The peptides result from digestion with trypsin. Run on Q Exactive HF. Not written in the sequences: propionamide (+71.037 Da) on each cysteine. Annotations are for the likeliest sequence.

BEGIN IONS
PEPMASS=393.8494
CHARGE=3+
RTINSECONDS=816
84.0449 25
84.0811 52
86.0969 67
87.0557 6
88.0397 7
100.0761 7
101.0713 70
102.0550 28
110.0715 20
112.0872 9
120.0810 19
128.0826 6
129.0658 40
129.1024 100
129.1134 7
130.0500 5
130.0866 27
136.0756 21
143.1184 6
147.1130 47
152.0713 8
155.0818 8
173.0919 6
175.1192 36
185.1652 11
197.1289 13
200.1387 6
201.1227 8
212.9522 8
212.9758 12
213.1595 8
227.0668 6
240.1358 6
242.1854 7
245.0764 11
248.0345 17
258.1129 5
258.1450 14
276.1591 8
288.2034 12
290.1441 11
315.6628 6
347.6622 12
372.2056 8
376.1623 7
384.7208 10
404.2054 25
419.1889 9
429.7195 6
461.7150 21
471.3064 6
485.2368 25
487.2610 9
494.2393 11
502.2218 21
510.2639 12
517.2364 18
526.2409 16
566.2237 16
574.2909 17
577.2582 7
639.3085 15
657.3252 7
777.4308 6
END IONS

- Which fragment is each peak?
  175.1192  y_1
290.1441  y_2
419.1889  y_3
566.2237  y_4
347.6622  y_5²⁺
404.2054  y_6²⁺
461.7150  y_7²⁺
526.2409  y_8²⁺
129.0658  b_2
502.2218  y_4-CH4SO
315.6628  y_5-CH4SO²⁺
372.2056  y_6-CH4SO²⁺
429.7195  y_7-CH4SO²⁺
494.2393  y_8-CH4SO²⁺
517.2364  y_8-H2O²⁺
101.0713  a_2
84.0449  immonium E-H2O
84.0811  immonium K-NH3
86.0969  immonium L/I
88.0397  immonium D
102.0550  immonium E
112.0872  immonium R-NH3
129.1134  immonium R

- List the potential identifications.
  GAEDLKM[Oxidation]EDR (confident)